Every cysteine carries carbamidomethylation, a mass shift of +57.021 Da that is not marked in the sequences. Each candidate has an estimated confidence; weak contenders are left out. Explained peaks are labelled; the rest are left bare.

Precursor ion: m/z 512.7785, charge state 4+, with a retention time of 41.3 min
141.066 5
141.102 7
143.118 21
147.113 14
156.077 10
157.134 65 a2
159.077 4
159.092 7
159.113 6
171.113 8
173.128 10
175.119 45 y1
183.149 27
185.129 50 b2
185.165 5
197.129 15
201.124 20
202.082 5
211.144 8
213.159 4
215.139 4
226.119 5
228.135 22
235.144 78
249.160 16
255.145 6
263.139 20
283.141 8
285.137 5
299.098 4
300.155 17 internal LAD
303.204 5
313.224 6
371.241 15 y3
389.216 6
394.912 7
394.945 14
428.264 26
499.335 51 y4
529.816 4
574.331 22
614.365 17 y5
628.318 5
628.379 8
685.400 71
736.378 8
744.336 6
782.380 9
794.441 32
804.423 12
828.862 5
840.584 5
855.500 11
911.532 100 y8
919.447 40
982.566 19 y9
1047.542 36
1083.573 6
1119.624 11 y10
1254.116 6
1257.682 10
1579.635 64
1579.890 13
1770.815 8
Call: IALADLGQM[Oxidation]HAPTVDKPVR
Certainty: probable
Chemical formula: C89H150N26O27S
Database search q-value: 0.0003
Measured neutral mass: 2047.085 Da

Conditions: Origin (species): Schistosoma mansoni. Experimental condition: material: esophageal fragment; time: adult, 45 days after mouse infection. Proteins were cut into peptides with trypsin.